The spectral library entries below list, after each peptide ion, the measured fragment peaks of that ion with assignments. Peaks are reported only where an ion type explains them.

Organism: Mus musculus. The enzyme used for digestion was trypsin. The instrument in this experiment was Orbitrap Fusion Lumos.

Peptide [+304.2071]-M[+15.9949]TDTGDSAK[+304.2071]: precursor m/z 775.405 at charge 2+
305.214 42 intact tag
451.319 64 y1
452.250 17 b1
522.356 25 y2
604.326 52 b3-CH4SO
609.388 100 y3
668.325 18 b3
705.373 9 b4-CH4SO
724.415 11 y4
781.437 31 y5
877.421 73 b6-CH4SO
882.483 60 y6
941.421 18 b6
964.450 14 b7-CH4SO
997.511 40 y7
1035.490 14 b8-CH4SO
1098.557 18 y8
Match probability: 99%

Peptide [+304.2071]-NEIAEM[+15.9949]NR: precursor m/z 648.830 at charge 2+
158.092 17 y1-NH3
175.119 68 y1
272.135 38 y2-NH3
289.161 40 y2
305.214 14 intact tag
372.198 81 y3-CH4SO
419.257 38 b1
436.197 19 y3
520.304 19 a2
548.299 100 b2
572.278 27 y5-CH4SO
633.388 30 a3
661.382 84 b3
685.361 54 y6-CH4SO
732.419 95 b4
814.403 22 y7-CH4SO
833.467 34 a5
861.461 83 b5
944.497 19 b6-CH4SO
Match probability: 99%

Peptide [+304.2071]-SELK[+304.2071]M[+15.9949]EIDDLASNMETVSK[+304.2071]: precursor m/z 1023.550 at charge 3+
392.246 20 b1
451.319 91 y1
521.290 15 b2
533.837 16 b4^2+
538.352 100 y2
637.420 40 y3
671.880 25 b6^2+
738.468 42 y4
785.932 17 b8^2+
843.452 14 b9^2+
998.547 19 y6
1199.622 14 y8
1621.885 48 b9-CH4SO
Match probability: 99%

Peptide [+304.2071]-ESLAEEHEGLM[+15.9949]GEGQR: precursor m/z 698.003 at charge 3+
110.071 100 H immonium
175.119 26 y1
239.114 12 int. EH-CO
249.098 9 int. EH-H2O
267.108 20 int. EH
305.214 21 intact tag
360.198 29 y3
396.151 9 int. EEH
434.257 20 b1
521.289 29 b2
546.263 27 y5
606.375 10 a3
634.372 45 b3
705.410 46 b4
742.380 15 y7-CH4SO
799.405 84 y8-CH4SO
834.452 59 b5
863.404 26 y8
928.446 68 y9-CH4SO
935.503 9 a6
963.494 81 b6
992.448 16 y9
1065.508 24 y10-CH4SO
1072.556 11 a7
1100.554 24 b7
1229.595 21 b8
1286.619 29 b9
Match probability: 99%